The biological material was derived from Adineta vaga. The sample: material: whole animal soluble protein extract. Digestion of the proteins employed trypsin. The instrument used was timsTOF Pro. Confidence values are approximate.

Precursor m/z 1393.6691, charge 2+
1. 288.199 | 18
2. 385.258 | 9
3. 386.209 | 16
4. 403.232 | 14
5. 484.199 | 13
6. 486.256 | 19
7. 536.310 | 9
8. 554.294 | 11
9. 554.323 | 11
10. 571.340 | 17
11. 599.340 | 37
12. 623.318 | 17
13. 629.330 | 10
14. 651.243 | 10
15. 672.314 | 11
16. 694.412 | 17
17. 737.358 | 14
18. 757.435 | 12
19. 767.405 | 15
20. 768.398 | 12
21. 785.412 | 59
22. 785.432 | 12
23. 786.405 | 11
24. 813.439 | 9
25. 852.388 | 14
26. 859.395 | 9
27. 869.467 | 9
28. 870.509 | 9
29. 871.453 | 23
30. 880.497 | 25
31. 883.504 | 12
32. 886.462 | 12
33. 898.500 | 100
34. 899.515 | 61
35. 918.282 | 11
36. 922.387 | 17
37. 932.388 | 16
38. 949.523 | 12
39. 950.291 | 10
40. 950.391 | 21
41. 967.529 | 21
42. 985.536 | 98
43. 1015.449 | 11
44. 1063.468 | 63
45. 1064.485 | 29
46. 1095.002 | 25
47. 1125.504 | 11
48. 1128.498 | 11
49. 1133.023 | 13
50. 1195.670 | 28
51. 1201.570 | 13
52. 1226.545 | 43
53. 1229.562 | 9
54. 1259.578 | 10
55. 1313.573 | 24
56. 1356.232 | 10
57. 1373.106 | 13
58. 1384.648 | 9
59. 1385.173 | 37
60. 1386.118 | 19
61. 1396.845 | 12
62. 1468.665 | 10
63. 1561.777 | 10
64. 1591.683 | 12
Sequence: unknown